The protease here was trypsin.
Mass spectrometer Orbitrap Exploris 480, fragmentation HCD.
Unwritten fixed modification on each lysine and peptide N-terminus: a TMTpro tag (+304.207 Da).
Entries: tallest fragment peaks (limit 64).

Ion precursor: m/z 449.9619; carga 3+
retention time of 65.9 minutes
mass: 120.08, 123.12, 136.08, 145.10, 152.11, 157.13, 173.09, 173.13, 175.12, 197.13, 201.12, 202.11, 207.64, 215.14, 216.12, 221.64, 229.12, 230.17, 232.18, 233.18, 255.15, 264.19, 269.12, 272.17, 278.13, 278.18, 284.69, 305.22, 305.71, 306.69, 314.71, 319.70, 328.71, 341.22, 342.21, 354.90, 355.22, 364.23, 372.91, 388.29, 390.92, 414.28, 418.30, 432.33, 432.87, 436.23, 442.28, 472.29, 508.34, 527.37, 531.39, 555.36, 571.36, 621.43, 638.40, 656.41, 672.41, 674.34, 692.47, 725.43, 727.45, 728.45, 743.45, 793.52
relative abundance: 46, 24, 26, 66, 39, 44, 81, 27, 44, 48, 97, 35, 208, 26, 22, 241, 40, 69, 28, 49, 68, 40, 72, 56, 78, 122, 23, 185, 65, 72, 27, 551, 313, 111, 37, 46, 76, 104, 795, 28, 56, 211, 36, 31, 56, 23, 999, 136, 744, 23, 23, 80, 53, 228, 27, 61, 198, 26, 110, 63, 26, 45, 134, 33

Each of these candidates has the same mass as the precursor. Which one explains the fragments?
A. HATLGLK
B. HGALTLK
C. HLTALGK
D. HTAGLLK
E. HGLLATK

Answer: C (HLTALGK).

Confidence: highly likely
Marked peaks: y2 508.34, y3 621.43, y4 692.47, y5 793.52, b1 442.28, b1^2 221.64, b2 555.36, b2^2 278.18, b3 656.41, b3^2 328.71, b4 727.45, b4^2 364.23, b3-H2O 638.40, b3-H2O^2 319.70, b4-H2O^2 355.22, a1 414.28, a2 527.37, TA-CO internal 145.10, TA internal 173.09, LT-H2O internal 197.13, LT internal 215.14, cleaved tag 305.22